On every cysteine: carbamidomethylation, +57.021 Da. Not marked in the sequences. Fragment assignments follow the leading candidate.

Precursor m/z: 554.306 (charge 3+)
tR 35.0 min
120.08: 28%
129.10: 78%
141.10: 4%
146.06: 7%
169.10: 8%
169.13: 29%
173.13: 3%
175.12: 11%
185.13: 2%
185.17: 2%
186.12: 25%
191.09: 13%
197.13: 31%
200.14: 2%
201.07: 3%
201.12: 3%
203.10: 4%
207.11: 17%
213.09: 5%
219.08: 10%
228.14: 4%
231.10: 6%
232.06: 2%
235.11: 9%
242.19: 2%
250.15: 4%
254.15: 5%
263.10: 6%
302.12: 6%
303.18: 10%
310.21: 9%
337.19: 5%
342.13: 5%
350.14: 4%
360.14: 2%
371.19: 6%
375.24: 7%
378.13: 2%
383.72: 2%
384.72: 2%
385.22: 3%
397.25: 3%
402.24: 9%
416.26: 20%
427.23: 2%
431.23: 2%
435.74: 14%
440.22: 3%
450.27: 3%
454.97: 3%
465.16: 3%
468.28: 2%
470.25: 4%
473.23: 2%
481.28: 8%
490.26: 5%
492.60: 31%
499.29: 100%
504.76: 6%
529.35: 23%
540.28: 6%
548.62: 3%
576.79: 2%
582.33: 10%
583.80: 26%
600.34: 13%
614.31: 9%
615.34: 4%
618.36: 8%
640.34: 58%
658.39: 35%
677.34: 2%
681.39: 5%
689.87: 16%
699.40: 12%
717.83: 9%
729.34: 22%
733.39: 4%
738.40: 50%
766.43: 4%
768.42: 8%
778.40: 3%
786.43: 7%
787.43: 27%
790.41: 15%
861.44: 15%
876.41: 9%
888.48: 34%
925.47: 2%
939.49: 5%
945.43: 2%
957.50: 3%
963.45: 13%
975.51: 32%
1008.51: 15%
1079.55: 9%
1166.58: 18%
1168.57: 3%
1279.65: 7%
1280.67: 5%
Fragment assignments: 640.34 y12²⁺, 738.40 y14²⁺, 492.60 y14³⁺, 120.08 Imm-F, 583.80 y11²⁺, 186.12 b2, 1166.58 y11, 689.87 y13²⁺, 790.41 y7, 861.44 y8, 1008.51 y9, 175.12 y1, 310.21 internal PVI, 1079.55 y10, 169.10 b2-NH3, 618.36 y5, 375.24 y3, 540.28 y10²⁺, 504.76 y9²⁺, 490.26 y4, 733.39 y6, 397.25 internal PVIS, 468.28 internal PVISA, 431.23 y8²⁺, 473.23 y4-NH3
Best candidate: GKPVISAFAGDKDVTR
How sure: very strong
Molecular formula: C73H121N21O23
Matched intensity: 33%
Bonds covered: 13 of 15
Observed mass: 1659.896 Da

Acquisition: Species: Homo sapiens. The method of fragmentation was HCD.